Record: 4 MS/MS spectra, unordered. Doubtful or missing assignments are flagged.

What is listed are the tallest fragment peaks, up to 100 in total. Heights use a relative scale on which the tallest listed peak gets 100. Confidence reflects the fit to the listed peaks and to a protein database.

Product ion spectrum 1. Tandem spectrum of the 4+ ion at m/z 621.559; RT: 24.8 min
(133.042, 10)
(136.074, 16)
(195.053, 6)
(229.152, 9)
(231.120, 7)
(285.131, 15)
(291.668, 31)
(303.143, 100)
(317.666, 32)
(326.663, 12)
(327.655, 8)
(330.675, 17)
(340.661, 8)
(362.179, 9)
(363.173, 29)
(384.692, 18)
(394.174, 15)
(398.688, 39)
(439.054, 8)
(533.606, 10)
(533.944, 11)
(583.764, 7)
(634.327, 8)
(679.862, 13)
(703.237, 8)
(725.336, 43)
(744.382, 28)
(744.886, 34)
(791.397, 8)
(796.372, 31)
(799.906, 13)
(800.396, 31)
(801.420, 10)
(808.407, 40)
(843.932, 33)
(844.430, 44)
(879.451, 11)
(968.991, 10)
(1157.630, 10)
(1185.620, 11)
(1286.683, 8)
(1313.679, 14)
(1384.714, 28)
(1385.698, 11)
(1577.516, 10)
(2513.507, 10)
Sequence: KHDLC(cam)AAAQENTRVIVEMIHF at M+1
Confidence: 90%
Next best: none found
Annotation:
303.14 y(2)
844.43 y(14) 2+ isotope
725.34 b(6)
808.41 y(13) 2+
398.69 b(7) 2+
744.89 y(12) 2+ isotope
843.93 y(14) 2+
796.37 b(7)
363.17 b(6) 2+
744.38 y(12) 2+
285.13 y(2)-H2O
679.86 y(11) 2+
799.91 y(13)-NH3 2+
879.45 y(15) 2+
133.04 C(cam) immonium
327.66 b(5) 2+

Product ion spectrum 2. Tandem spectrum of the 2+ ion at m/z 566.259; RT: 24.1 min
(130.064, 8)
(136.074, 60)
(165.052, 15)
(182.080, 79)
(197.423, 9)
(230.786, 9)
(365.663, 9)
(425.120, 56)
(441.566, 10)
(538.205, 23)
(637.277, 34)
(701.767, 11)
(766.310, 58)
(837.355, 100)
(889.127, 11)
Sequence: C(pyrocam)GSHLVEALY
Confidence: 35%
Next best: something unlisted (prob. 65%)
Annotation:
837.36 b(8)
182.08 y(1)
136.07 Y immonium
766.31 b(7)
425.12 b(4)
637.28 b(6)
538.21 b(5)

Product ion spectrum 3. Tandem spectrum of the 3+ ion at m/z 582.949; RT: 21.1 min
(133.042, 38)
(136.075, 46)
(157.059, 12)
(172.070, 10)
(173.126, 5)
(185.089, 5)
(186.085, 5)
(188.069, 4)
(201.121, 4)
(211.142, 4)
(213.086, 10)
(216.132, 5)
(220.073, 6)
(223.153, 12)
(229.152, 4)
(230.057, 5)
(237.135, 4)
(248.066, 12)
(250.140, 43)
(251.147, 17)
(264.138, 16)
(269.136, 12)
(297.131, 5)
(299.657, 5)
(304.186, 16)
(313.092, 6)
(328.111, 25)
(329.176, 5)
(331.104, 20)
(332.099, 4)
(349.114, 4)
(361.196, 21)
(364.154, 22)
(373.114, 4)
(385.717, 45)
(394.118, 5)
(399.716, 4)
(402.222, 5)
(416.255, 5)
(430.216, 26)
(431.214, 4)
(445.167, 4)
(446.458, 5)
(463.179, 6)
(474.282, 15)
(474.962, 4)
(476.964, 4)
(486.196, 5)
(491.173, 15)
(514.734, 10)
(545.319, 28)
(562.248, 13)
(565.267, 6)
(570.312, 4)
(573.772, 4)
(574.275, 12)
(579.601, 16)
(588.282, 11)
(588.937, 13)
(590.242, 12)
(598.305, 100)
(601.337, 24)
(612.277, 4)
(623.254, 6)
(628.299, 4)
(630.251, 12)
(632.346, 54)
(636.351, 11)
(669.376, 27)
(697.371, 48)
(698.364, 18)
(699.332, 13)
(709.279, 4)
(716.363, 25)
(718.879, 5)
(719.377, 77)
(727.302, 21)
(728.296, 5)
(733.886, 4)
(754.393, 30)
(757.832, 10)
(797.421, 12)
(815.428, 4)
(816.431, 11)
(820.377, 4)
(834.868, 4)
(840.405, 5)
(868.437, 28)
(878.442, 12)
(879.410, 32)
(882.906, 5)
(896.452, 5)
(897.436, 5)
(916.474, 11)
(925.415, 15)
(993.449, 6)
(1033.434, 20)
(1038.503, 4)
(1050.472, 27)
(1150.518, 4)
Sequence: RSWPAVGNC(cam)SSALRW
Confidence: 99%
Next best: none found
Annotation:
598.31 b(5)
719.38 y(6)
632.35 y(5)
697.37 b(6)
133.04 C(cam) immonium
879.41 y(7)
754.39 b(7)
868.44 b(8)
545.32 y(4)
669.38 a(6)
1050.47 y(9)
430.22 b(3)
361.20 y(2)
1033.43 y(9)-NH3
264.14 b(4) 2+
474.28 y(3)
514.73 b(9) 2+
993.45 y(8)
299.66 b(5) 2+
402.22 a(3)
332.10 int(GNC(cam))
570.31 a(5)

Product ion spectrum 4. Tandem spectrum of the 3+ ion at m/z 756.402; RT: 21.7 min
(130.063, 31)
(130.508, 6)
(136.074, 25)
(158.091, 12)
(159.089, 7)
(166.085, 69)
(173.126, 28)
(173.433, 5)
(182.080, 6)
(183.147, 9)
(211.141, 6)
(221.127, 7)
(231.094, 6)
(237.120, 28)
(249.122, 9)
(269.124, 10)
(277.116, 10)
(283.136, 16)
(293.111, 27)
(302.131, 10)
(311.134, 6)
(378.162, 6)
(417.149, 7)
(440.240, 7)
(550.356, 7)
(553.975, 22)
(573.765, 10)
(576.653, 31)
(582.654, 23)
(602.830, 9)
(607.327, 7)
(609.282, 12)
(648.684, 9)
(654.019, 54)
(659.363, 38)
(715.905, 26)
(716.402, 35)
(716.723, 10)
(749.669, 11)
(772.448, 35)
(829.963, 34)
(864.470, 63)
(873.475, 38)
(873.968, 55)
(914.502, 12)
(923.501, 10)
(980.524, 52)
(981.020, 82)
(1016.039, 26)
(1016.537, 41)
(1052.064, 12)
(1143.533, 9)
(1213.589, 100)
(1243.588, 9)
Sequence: RLEKEVGTPHGIILDSVDAAF
Confidence: 90%
Next best: none found
Annotation:
981.02 b(18) 2+ isotope
166.09 y(1)
864.47 b(16)-H2O 2+
980.52 b(18) 2+
1016.54 b(19) 2+ isotope
659.36 b(12) 2+
873.48 b(16) 2+
772.45 b(14) 2+
716.40 b(13) 2+ isotope
829.96 b(15) 2+
237.12 y(2)
1016.04 b(19) 2+
715.91 b(13) 2+
914.50 b(17)-NH3 2+
609.28 y(6)
302.13 int(DSV)
602.83 b(11) 2+

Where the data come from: Enzyme used for proteolysis: chymotrypsin. Instrument used: Q Exactive. Fragmentation used: HCD.